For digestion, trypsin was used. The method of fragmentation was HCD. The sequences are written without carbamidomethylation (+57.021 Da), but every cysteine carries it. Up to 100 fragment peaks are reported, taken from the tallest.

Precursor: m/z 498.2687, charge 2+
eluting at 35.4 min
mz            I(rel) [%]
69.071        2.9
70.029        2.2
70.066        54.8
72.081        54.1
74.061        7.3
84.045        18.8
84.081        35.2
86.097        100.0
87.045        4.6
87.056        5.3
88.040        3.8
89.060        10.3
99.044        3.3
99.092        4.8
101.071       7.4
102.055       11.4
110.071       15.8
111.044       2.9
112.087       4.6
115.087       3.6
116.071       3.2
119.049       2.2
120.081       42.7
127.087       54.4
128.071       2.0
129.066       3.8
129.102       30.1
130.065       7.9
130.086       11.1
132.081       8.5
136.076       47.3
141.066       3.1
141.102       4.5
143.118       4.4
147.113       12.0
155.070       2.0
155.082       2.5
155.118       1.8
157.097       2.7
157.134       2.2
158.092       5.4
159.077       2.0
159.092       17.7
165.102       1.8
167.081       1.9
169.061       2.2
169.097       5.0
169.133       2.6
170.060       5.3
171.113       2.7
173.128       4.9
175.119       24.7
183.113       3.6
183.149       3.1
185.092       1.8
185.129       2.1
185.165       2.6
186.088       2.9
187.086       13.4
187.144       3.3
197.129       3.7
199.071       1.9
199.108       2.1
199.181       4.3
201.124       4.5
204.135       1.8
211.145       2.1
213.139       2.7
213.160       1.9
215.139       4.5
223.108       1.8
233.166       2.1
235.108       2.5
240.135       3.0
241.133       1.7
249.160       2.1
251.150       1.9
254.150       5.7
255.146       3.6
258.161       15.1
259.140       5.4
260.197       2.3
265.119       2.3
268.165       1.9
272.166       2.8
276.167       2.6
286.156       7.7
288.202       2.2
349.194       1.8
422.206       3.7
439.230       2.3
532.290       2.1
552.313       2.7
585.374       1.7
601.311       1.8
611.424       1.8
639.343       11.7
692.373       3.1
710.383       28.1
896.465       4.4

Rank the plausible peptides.
VWASLYTR (99%)

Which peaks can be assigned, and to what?
72.081 V immonium, 74.061 T immonium, 86.097 L/I immonium, 112.087 R-NH3 immonium, 136.076 Y immonium, 158.092 y1-NH3, 159.092 W immonium, 175.119 y1, 258.161 a2, 259.140 y2-NH3, 276.167 y2, 286.156 b2, 422.206 y3-NH3, 439.230 y3, 552.313 y4, 639.343 y5, 692.373 y6-H2O, 710.383 y6, 896.465 y7

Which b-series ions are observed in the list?
b2.

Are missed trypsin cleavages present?
It has none.